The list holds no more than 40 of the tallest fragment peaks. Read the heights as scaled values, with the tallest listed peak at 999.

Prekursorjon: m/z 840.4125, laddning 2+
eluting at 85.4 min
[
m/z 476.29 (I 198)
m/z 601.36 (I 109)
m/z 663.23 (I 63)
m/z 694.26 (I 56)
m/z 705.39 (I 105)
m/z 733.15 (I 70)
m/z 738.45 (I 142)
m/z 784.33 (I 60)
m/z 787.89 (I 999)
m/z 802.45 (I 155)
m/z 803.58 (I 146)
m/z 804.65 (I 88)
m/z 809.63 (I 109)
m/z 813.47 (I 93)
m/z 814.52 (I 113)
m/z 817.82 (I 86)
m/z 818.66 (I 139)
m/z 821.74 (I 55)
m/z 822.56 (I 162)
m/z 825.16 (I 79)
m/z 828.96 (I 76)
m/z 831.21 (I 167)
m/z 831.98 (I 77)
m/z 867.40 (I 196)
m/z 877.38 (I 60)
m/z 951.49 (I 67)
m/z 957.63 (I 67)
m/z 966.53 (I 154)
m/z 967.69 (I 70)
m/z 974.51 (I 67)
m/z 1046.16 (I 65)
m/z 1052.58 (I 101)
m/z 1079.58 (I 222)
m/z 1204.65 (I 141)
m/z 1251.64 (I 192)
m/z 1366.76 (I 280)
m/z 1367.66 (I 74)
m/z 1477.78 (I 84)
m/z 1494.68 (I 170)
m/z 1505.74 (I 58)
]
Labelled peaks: y4 = 476.29, y6 = 738.45, y7 = 867.40, y8 = 966.53, y9 = 1079.58, y11 = 1251.64, y12 = 1366.76, y13 = 1494.68, b5 = 601.36, b7 = 813.47, b10 = 1204.65, b13 = 1505.74, a13 or y13-NH3 = 1477.78, precursor-H2O++ = 831.21, y8 isotope = 967.69, y12 isotope = 1367.66
Peptide call: [+57.0215]-KQDGDLVEFDAMVR
ID confidence: tentative, 60%
Other possibilities: K[+57.0215]QDGDLVEFDAMVR - speculative, 25%
The site of the modification is ambiguous.
Protein match: Aconitate hydratase A (acnA, P63433)

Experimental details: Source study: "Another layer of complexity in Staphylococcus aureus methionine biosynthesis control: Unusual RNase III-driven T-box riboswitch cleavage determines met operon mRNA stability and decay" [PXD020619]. The sample material stems from Staphylococcus aureus subsp. aureus str. Newman. Sample details: strain: Newman; material: cells; medium: chemically defined medium without methionine; treatment: methionine addition after methionine deprivation; dose: 10 mM methionine; time: 240 min after methionine addition; method: Orbitrap Elite, label-free. The digesting enzyme was trypsin. Method used for fragmentation: CID. Fragments were measured at unit resolution, so match them within 0.5 m/z.